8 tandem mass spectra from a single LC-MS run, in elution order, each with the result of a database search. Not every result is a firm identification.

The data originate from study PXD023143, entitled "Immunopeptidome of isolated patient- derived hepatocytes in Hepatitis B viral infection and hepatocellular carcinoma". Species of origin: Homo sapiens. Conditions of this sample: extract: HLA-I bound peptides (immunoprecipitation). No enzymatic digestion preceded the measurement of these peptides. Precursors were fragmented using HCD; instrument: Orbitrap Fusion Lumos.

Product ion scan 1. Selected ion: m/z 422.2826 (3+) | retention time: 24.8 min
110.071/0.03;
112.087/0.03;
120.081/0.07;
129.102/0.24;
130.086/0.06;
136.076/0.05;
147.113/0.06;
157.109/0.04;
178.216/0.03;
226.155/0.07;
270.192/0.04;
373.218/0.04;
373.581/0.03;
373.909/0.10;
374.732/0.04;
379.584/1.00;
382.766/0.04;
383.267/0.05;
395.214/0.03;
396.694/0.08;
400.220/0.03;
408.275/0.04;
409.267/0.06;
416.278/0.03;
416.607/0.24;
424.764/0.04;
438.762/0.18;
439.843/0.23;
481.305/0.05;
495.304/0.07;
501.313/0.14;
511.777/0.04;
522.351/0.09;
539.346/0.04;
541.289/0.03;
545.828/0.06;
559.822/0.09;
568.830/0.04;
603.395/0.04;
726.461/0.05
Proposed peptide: RRILPKPTRK
Confidence: very likely, 90%
Theoretical neutral mass: 1263.8252 Da
Precursor neutral mass: 1263.826 Da
Matched peaks: 416.61 parent-NH3^3+; 129.10 y1-H2O; 501.31 y4; 522.35 b4-NH3; 147.11 y1; 409.27 b3-NH3; 130.09 y1-NH3; 726.46 y6; 157.11 b2^2+; 382.77 b6^2+; 270.19 b4^2+; 416.28 parent-H2O^3+; 112.09 immonium R-NH3

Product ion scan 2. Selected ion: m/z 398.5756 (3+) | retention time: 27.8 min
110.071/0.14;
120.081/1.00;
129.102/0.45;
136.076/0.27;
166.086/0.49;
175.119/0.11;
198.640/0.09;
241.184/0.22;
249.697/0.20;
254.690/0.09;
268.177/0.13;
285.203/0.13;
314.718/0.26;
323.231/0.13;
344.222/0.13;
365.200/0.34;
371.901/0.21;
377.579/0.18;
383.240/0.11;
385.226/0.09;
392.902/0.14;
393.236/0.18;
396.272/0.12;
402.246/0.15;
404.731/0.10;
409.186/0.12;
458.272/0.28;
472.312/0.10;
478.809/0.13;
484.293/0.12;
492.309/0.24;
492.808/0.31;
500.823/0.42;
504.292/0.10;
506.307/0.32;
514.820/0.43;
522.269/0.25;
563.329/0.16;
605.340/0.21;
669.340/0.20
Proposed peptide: KRKSLRTTGF
Confidence: toss-up, 60%
Precursor neutral mass: 1192.705 Da
Matched peaks: 120.08 immonium F; 166.09 y1; 514.82 b9^2+; 506.31 b9-NH3^2+; 458.27 int SLRT; 393.24 parent-NH3^3+ isotope; 392.90 parent-NH3^3+; 268.18 b2-NH3; 285.20 b2; 396.27 b3-NH3; 198.64 b3-NH3^2+

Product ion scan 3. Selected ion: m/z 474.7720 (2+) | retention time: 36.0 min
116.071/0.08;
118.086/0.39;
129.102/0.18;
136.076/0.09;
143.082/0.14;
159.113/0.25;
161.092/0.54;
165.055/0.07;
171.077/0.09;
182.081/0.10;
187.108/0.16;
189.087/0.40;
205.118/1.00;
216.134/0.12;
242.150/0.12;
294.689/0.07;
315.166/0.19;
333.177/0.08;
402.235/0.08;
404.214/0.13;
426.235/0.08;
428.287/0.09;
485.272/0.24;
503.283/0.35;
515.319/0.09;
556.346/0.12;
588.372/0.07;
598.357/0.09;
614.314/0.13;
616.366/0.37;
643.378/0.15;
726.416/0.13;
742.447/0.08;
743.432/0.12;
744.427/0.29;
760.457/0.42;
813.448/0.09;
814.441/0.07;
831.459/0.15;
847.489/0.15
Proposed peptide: TSSKVIQSV
Confidence: near certain, 99%
Theoretical neutral mass: 947.5288 Da
Precursor neutral mass: 947.529 Da
Matched peaks: 205.12 y2; 161.09 a2; 760.46 y7; 189.09 b2; 118.09 y1; 616.37 b6; 503.28 b5; 744.43 b7; 485.27 b5-H2O; 315.17 y3-H2O; 187.11 y2-H2O; 831.46 b8; 847.49 y8; 726.42 b7-H2O; 404.21 b4; 216.13 int SK; 242.15 int IQ; 743.43 y7-NH3; 813.45 b8-H2O; 598.36 b6-H2O; 428.29 int SKVI; 171.08 b2-H2O; 402.24 int SSKV; 333.18 y3; 742.45 y7-H2O; 588.37 a6

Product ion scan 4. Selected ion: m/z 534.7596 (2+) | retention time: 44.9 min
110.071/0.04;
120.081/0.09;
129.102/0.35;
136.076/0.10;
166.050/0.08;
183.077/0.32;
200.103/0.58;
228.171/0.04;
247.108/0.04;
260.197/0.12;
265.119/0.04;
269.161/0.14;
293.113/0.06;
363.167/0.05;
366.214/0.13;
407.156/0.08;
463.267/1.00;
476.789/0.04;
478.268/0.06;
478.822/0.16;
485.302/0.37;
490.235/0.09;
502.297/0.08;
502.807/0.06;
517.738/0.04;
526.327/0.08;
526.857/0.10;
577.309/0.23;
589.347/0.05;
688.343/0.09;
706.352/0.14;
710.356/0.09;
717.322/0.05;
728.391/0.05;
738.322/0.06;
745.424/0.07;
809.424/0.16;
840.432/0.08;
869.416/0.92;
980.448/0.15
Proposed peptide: AQYENPPHI
Confidence: near certain, 99%
Theoretical neutral mass: 1067.5036 Da
Precursor neutral mass: 1067.505 Da
Matched peaks: 463.27 y4; 869.42 y7; 200.10 b2; 183.08 b2-NH3; 577.31 y5; 980.45 y8-NH3; 706.35 y6; 269.16 y2; 366.21 y3; 136.08 immonium Y; 490.24 y8-H2O^2+; 688.34 y6-H2O; 407.16 int YEN; 293.11 int YE; 363.17 b3; 110.07 immonium H; 265.12 int YE-CO

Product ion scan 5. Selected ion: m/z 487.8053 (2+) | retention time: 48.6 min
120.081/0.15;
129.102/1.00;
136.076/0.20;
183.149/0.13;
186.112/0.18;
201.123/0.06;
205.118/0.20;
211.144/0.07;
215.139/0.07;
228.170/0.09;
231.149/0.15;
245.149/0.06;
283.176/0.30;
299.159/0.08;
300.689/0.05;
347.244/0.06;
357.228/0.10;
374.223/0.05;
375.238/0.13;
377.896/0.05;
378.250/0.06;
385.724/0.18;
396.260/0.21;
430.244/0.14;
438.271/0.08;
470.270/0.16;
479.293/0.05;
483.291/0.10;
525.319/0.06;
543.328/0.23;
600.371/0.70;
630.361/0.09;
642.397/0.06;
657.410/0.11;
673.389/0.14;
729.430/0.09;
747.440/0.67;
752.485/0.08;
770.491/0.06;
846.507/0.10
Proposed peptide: KVFPGKISV
Confidence: near certain, 99%
Theoretical neutral mass: 973.5961 Da
Precursor neutral mass: 973.596 Da
Matched peaks: 600.37 y6; 747.44 y7; 283.18 int PGK; 396.26 int PGKI; 205.12 y2; 120.08 immonium F; 430.24 int FPGK; 375.24 b3; 657.41 b6; 483.29 int PGKIS; 846.51 y8; 357.23 b3-H2O; 729.43 y7-H2O; 228.17 b2; 752.49 b7-H2O; 215.14 y4-NH3^2+; 211.14 b2-NH3; 347.24 a3; 201.12 int IS; 770.49 b7; 374.22 y7^2+; 479.29 parent-NH3^2+; 300.69 y6^2+

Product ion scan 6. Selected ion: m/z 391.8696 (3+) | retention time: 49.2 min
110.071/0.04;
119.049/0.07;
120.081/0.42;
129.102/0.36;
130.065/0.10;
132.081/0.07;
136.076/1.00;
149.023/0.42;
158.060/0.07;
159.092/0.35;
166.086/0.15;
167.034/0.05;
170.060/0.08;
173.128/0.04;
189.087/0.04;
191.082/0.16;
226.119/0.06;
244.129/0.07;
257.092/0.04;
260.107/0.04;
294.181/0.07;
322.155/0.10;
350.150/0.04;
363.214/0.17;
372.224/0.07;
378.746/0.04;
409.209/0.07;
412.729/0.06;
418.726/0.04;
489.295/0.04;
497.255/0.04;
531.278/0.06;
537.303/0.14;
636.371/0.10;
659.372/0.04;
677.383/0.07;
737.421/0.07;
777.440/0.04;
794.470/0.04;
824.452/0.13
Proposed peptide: YWSTVKDKF
Confidence: near certain, 99%
Theoretical neutral mass: 1172.5866 Da
Precursor neutral mass: 1172.587 Da
Matched peaks: 136.08 immonium Y; 120.08 immonium F; 159.09 immonium W; 166.09 y1; 537.30 y4; 824.45 y7; 322.16 a2; 636.37 y5; 737.42 y6; 372.22 int KDK; 244.13 int KD; 409.21 y3; 294.18 y2; 412.73 y7^2+; 189.09 int ST; 350.15 b2; 497.26 y8-NH3^2+

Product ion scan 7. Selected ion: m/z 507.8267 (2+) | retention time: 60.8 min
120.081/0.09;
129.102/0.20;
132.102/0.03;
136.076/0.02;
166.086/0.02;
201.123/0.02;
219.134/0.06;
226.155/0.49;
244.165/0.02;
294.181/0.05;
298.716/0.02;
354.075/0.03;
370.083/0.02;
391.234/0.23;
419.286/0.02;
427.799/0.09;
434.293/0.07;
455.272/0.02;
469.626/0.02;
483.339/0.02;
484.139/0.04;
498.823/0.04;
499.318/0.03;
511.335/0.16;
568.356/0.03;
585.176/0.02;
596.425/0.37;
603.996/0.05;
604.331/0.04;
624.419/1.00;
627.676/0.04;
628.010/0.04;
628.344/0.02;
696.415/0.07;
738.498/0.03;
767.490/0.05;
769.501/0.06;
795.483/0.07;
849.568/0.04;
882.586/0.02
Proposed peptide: IRAGLIPKF
Confidence: near certain, 99%
Theoretical neutral mass: 1013.6386 Da
Precursor neutral mass: 1013.639 Da
Matched peaks: 624.42 b6; 226.16 int PK; 596.43 a6; 391.23 y3; 511.34 b5; 120.08 immonium F; 294.18 y2; 849.57 b8; 498.82 parent-H2O^2+; 499.32 parent-NH3^2+; 166.09 y1; 483.34 a5

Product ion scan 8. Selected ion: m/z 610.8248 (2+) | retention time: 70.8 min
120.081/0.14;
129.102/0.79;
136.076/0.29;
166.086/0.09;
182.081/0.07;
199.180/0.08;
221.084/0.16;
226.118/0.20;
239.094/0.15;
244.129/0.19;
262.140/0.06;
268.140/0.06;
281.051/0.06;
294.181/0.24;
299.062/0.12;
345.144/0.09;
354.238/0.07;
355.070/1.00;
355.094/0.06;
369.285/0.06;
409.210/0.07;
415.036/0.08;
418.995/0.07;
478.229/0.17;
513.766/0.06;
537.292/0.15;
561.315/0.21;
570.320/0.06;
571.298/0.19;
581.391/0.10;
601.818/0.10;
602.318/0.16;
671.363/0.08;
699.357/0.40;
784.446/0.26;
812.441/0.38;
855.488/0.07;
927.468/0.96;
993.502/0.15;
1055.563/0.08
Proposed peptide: ILEDLDLDKF
Confidence: toss-up, 50%
Close rivals: KDVVEINEKF [long shot, 10%]
Precursor neutral mass: 1219.635 Da
Matched peaks (first sequence): 927.47 b8; 699.36 b6; 812.44 b7; 784.45 a7; 294.18 y2; 120.08 immonium F; 601.82 parent-H2O^2+; 166.09 y1; 671.36 a6; 199.18 a2; 1055.56 b9; 409.21 y3